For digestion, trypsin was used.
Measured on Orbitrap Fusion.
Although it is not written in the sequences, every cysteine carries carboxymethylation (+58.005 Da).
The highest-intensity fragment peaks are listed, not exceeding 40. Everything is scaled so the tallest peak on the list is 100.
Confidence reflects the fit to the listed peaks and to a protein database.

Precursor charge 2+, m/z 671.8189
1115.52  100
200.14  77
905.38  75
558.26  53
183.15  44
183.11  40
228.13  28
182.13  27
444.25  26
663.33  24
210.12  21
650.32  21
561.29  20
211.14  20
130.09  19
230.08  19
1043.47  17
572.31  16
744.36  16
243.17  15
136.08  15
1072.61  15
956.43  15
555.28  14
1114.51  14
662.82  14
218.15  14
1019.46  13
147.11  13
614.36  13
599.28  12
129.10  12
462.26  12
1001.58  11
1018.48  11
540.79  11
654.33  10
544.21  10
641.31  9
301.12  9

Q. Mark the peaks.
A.
ion	m/z
y10	1115.52
a2	200.14
y8	905.38
y10++	558.26
internal-PI-CO	183.15
b2	228.13
y4	444.25
b2-H2O	210.12
internal-PI	211.14
y1-NH3	130.09
y5	572.31
y7	744.36
y5-NH3	555.28
p-H2O++	662.82
y2	218.15
y1	147.11
b5	599.28
y1-H2O	129.10
y9	1018.48
internal-PICGD	544.21
internal-GDQ	301.12

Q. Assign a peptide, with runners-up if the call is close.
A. QVPICGDQPEAK
Confidence: 99%

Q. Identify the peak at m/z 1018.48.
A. The m/z 1018.48 peak is y9, meaning the last 9 residues (ICGDQPEAK), charge 1+.

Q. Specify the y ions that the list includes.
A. y1, y2, y4, y5, y7, y8, y9 and y10.